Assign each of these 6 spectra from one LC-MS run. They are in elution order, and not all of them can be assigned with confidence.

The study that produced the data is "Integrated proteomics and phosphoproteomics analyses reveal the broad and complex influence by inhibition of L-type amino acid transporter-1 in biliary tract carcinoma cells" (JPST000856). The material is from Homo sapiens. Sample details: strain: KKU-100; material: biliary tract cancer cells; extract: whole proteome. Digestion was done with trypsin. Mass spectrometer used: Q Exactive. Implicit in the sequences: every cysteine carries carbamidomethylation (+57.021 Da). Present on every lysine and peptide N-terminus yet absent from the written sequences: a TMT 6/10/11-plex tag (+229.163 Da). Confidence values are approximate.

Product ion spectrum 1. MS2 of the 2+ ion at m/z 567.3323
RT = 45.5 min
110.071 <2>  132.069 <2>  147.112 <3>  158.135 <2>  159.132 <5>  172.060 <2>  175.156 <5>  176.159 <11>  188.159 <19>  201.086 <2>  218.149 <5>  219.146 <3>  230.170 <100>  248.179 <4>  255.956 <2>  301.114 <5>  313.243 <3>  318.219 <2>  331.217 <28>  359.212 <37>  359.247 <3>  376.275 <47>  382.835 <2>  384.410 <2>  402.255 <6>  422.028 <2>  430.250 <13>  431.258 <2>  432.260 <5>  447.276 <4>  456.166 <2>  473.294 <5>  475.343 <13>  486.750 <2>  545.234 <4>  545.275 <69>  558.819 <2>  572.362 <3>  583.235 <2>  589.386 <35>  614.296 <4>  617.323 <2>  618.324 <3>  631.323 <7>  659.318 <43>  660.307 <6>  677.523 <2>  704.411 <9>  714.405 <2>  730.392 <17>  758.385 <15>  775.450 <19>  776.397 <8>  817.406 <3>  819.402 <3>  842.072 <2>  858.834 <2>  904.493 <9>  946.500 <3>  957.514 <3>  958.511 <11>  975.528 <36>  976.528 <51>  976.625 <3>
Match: not identified

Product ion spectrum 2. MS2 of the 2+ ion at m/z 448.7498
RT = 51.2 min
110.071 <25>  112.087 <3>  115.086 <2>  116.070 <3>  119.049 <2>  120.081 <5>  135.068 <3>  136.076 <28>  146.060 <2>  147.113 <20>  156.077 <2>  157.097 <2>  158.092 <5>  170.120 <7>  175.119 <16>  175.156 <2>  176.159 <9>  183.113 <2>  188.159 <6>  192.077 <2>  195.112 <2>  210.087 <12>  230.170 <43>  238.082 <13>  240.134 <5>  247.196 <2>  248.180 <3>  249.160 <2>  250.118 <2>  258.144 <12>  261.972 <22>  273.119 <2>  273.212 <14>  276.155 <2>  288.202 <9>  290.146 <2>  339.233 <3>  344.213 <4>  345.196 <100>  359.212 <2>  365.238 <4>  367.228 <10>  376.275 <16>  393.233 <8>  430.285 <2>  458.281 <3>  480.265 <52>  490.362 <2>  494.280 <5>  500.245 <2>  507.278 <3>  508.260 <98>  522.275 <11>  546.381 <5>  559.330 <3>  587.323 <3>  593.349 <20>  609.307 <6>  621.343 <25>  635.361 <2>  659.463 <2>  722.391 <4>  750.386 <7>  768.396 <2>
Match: none found

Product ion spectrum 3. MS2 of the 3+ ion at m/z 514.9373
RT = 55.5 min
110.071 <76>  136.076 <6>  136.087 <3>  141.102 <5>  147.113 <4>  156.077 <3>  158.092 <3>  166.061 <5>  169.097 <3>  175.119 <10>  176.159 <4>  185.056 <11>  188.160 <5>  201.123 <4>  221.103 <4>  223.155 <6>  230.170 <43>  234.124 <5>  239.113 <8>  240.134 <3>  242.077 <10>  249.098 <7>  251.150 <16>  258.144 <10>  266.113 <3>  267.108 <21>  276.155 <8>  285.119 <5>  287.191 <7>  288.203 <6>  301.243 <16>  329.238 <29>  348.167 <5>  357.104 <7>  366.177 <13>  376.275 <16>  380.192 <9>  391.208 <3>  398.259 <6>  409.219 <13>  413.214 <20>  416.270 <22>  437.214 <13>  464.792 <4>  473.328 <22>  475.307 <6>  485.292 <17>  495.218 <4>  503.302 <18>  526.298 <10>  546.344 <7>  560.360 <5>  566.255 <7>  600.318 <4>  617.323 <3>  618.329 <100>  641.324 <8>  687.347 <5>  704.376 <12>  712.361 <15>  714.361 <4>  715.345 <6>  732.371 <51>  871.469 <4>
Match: not identified

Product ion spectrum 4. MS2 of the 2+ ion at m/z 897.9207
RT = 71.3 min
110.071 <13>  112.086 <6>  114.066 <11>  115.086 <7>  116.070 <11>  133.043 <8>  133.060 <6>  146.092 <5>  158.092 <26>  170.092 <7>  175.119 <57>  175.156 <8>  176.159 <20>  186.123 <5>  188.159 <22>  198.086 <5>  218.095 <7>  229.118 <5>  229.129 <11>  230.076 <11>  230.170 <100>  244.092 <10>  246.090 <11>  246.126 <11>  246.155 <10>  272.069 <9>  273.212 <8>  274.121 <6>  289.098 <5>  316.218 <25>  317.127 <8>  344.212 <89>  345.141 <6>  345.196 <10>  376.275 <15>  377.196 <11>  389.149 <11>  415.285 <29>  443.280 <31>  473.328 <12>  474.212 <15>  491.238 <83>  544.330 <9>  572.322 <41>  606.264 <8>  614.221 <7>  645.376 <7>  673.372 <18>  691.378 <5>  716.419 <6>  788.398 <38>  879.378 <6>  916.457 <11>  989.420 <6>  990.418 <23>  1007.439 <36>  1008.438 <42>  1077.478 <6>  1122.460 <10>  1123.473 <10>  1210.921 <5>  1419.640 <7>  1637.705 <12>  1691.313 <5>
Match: no confident match

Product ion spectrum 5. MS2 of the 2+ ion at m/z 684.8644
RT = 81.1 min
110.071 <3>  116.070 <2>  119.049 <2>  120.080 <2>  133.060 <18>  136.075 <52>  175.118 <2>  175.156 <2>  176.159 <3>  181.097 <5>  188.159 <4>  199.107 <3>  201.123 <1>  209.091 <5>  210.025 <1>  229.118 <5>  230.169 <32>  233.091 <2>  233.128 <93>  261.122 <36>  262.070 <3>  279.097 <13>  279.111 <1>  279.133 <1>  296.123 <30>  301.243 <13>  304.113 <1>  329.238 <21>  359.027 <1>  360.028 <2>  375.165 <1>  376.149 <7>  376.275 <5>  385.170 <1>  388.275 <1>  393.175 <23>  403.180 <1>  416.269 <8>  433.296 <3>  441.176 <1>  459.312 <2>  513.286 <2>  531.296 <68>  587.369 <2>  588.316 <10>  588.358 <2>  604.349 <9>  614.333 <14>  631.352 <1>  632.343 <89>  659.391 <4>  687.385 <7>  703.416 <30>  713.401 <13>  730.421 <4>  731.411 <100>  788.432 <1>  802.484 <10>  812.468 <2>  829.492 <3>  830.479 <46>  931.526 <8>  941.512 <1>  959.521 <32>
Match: no reliable match

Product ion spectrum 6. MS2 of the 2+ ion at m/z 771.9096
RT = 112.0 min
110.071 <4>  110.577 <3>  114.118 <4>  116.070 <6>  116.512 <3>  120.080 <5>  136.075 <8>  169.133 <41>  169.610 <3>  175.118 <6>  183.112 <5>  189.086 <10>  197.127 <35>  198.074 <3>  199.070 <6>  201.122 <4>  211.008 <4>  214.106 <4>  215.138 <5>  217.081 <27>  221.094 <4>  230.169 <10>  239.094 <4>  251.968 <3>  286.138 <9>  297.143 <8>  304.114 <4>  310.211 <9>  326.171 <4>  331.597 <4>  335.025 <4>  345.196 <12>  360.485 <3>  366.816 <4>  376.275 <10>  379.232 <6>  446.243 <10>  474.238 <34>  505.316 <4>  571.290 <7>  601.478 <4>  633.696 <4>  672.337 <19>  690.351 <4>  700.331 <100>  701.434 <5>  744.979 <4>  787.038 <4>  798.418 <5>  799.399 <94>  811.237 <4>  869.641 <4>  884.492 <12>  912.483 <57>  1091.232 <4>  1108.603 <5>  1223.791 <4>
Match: DEPEVLPVLSES
Match probability: 0.80
Peak labels: 700.33 b4, 799.40 b5, 912.48 b6, 169.13 internal PV-CO, 197.13 internal PV, 474.24 b2, 217.08 y2-H2O, 672.34 a4, 884.49 a6, 345.20 b1, 446.24 a2, 230.17 intact tag, 310.21 internal VLP, 571.29 b3, 1108.60 b8, 183.11 internal LS-H2O, 201.12 internal LS, 326.17 internal PEV, 304.11 y3-H2O